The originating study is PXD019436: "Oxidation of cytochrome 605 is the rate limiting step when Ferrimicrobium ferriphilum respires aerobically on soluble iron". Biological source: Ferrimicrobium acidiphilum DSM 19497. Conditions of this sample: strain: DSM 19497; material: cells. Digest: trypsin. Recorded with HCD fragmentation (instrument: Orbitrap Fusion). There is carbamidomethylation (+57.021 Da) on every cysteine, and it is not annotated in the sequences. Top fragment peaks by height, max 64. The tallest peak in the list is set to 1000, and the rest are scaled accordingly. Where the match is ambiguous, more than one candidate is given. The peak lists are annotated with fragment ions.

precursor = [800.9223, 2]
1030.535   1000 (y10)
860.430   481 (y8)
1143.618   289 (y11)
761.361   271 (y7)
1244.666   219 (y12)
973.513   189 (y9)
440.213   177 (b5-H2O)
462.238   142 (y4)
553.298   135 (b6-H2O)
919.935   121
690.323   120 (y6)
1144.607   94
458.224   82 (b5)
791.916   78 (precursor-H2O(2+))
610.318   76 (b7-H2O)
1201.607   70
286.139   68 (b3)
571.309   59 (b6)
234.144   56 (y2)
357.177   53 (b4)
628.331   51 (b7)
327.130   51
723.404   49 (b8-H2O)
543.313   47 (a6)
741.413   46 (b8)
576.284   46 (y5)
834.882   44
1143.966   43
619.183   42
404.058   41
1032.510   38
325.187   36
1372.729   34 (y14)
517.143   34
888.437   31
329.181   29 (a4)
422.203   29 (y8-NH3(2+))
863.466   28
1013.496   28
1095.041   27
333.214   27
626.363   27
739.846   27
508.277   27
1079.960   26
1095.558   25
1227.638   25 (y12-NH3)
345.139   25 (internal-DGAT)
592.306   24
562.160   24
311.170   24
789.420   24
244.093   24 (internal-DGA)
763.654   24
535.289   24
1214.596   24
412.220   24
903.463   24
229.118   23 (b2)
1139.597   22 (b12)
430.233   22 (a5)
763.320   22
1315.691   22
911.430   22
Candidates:
1) LDGATIGIVANNPMSK | 0.99
Modified residues: none; Precursor error: +0.6 ppm; Matched intensity: 77%; Bond coverage: 12 of 15; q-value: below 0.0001; Precursor neutral mass: 1599.830 Da